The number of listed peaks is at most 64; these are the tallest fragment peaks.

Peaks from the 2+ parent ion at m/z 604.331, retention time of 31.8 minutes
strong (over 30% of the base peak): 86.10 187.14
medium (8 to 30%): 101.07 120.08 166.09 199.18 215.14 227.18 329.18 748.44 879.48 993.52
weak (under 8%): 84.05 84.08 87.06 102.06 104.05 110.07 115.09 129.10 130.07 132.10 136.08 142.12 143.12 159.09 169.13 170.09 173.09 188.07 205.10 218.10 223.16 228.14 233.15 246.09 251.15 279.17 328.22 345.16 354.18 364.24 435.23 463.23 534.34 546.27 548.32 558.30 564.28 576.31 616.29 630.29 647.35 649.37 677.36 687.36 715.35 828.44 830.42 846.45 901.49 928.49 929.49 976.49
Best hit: TINMVDRVLF (confident)
Formula: C54H90N14O15S
Share of listed intensity explained: 64%
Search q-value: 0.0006
Fragment assignments: 166.09 y1, 279.17 y2, 534.34 y4, 649.37 y5, 748.44 y6, 879.48 y7, 993.52 y8, 215.14 b2, 329.18 b3, 830.42 b7, 929.49 b8, 976.49 y8-NH3, 187.14 a2, 901.49 a8, 218.10 int(NM-CO), 228.14 int(IN), 246.09 int(NM), 345.16 int(NMV), 86.10 imm. L/I, 87.06 imm. N, 104.05 imm. M, 120.08 imm. F

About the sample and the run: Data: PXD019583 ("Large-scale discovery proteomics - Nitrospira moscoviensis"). Organism(s): Nitrospira moscoviensis. Recorded for this sample: strain: M-1; genome: NZ_CP011801.1; material: cells; medium: NOB mineral salts medium with nitrite; setting: membrane bioreactor, steady state; extract: membrane protein fraction (DDM solubilised). The protease used was chymotrypsin. MS instrument: Q Exactive.